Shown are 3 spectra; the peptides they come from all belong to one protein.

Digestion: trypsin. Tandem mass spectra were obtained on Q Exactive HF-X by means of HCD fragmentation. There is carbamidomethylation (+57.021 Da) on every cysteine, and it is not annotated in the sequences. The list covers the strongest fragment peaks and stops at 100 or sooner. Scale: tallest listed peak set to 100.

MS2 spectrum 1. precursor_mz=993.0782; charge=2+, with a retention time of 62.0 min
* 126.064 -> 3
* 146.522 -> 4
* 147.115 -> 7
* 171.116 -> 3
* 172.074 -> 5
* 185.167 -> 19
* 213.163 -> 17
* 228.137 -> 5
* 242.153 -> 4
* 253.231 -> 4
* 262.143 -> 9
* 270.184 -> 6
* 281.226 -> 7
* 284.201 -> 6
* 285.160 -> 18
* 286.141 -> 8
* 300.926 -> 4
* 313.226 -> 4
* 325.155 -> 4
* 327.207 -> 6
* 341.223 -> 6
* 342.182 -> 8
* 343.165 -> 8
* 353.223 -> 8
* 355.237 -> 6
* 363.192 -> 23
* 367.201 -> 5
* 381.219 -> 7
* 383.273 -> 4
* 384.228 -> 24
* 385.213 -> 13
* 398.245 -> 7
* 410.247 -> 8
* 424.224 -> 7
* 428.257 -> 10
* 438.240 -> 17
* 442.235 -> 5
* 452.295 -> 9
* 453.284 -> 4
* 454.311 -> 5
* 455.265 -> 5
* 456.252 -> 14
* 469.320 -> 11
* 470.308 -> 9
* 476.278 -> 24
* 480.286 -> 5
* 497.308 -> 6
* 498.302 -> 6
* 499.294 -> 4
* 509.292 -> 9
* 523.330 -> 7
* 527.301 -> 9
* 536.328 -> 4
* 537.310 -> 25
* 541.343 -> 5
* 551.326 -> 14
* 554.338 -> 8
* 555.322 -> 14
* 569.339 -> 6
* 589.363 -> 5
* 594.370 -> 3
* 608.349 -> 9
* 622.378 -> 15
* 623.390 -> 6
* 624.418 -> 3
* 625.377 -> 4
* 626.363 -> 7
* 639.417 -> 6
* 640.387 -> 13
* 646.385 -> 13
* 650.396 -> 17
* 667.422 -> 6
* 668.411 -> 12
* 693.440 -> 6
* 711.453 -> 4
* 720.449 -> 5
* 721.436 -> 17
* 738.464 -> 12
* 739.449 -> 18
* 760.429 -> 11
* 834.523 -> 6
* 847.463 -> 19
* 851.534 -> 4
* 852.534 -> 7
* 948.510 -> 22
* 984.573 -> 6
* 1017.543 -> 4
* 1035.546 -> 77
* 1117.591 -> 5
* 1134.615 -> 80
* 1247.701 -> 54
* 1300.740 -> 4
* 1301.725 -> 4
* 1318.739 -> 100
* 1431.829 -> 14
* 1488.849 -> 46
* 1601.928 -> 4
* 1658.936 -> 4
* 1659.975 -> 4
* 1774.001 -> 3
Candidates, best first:
1. VLNGLGIAIVSTSNGLLTDK: near certain
Ions assigned: 147.12 (y1), 171.12 (internal GL), 172.07 (internal NG), 185.17 (a2), 213.16 (b2), 228.14 (internal LN), 242.15 (internal GIA), 262.14 (y2), 284.20 (internal LGI), 285.16 (internal LNG), 327.21 (b3), 341.22 (internal GLGI), 342.18 (internal NGLG), 355.24 (internal LGIA), 363.19 (y3), 367.20 (b4-NH3), 384.23 (b4), 398.25 (internal LNGL), 476.28 (y4), 480.29 (b5-NH3), 536.33 (b6-H2O), 537.31 (b6-NH3), 554.34 (b6), 589.36 (y5), 646.39 (y6), 650.40 (b7-NH3), 667.42 (b7), 720.45 (b8-H2O), 721.44 (b8-NH3), 738.46 (b8), 760.43 (y7), 834.52 (b9-NH3), 847.46 (y8), 948.51 (y9), 984.57 (precursor-NH3^2), 1017.54 (y10-H2O), 1035.55 (y10), 1117.59 (y11-NH3), 1134.62 (y11), 1247.70 (y12), 1318.74 (y13), 1431.83 (y14), 1488.85 (y15), 1601.93 (y16)

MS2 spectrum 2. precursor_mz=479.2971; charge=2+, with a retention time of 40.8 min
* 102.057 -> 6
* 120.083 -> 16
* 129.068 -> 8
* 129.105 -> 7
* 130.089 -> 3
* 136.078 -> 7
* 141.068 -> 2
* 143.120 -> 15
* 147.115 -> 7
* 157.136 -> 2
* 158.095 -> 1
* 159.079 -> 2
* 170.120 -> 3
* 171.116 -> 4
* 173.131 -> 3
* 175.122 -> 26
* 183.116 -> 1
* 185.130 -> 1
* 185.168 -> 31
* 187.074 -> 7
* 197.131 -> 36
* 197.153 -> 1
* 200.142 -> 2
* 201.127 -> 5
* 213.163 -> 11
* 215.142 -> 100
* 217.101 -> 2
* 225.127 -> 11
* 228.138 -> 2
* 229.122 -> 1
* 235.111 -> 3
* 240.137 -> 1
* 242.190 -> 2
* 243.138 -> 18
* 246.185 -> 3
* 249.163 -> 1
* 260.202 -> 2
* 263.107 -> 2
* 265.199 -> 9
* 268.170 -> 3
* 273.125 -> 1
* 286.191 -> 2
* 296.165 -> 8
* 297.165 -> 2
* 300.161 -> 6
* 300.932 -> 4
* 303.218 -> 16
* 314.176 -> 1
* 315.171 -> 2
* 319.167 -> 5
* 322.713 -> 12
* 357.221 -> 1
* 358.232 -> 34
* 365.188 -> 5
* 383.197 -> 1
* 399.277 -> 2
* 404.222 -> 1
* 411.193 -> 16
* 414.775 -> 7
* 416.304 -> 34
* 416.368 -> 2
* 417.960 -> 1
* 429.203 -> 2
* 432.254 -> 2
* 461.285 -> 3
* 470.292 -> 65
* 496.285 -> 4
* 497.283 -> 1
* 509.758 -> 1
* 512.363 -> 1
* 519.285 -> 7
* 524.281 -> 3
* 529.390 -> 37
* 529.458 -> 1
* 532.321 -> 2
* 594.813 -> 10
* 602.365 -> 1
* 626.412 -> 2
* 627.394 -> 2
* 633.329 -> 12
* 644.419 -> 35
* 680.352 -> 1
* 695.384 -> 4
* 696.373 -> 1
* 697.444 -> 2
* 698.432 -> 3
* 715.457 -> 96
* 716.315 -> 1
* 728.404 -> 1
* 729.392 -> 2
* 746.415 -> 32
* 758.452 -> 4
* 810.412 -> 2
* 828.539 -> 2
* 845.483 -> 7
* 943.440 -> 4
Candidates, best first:
1. EIADILKR: near certain
Ions assigned: 102.06 (a1), 157.14 (internal IA-CO), 158.10 (y1-NH3), 159.08 (internal AD-CO), 175.12 (y1), 185.13 (internal IA), 187.07 (internal AD), 201.13 (internal DI-CO), 215.14 (a2), 225.13 (b2-H2O), 229.12 (internal DI), 242.19 (internal LK), 243.14 (b2), 265.20 (y4^2), 286.19 (y2-NH3), 296.17 (b3-H2O), 300.16 (internal IAD), 303.22 (y2), 314.18 (b3), 322.71 (y5^2), 358.23 (y6^2), 399.28 (y3-NH3), 411.19 (b4-H2O), 414.78 (y7^2), 416.30 (y3), 429.20 (b4), 470.29 (precursor-H2O^2), 512.36 (y4-NH3), 524.28 (b5-H2O), 529.39 (y4), 626.41 (y5-H2O), 627.39 (y5-NH3), 644.42 (y5), 697.44 (y6-H2O), 698.43 (y6-NH3), 715.46 (y6), 828.54 (y7)

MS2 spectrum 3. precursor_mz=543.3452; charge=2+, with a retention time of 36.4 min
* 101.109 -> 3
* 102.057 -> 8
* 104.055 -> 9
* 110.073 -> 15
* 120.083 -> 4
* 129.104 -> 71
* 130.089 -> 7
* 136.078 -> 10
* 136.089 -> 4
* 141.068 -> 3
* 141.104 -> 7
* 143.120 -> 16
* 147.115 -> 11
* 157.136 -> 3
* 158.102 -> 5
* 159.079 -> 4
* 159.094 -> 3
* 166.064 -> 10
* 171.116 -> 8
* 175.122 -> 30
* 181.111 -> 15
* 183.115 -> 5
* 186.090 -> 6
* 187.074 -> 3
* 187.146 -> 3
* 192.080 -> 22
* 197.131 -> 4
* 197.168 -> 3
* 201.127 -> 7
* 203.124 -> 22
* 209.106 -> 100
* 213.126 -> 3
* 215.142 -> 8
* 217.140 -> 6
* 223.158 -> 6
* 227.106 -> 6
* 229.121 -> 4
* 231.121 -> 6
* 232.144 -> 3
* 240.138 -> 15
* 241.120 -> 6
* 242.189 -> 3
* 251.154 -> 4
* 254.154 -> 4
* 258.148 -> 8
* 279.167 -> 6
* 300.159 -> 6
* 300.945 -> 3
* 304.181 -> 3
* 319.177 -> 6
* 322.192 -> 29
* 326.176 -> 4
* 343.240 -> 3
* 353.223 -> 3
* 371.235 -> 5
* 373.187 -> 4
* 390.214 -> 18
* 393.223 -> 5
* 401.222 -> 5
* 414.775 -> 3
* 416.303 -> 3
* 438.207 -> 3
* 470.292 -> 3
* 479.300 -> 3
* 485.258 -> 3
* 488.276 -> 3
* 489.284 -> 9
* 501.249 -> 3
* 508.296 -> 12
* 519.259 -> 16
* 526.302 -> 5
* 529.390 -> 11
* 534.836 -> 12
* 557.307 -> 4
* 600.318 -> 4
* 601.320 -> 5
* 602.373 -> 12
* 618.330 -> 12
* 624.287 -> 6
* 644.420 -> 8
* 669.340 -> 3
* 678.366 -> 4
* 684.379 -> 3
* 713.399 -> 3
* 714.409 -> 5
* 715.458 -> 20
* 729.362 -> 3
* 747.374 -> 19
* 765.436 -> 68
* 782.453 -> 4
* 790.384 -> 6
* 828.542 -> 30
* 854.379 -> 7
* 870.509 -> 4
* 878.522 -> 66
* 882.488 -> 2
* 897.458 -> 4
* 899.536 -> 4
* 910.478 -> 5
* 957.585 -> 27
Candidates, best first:
1. KEIADILKR: very likely
2. KEIADRLIK: long shot
Ions assigned, assuming the first: 101.11 (a1), 102.06 (immonium E), 175.12 (y1), 213.13 (b4-NH3^2), 240.14 (b2-H2O), 241.12 (b2-NH3), 258.15 (b2), 300.16 (internal IAD), 343.24 (a3), 353.22 (b3-H2O), 371.24 (b3), 414.78 (y7^2), 416.30 (y3), 470.29 (y8-H2O^2), 479.30 (y8^2), 529.39 (y4), 534.84 (precursor-NH3^2), 557.31 (b5), 644.42 (y5), 715.46 (y6), 828.54 (y7), 957.59 (y8)

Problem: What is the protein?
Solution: Small ribosomal subunit protein uS8 (rpsH, A0A1D2LJB2, Brochothrix thermosphacta).

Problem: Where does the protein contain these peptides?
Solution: KEIADILKR (34-42), EIADILKR (35-42), VLNGLGIAIVSTSNGLLTDK (97-116).

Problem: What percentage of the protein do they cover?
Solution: That is 29 of 132 residues, so 22%.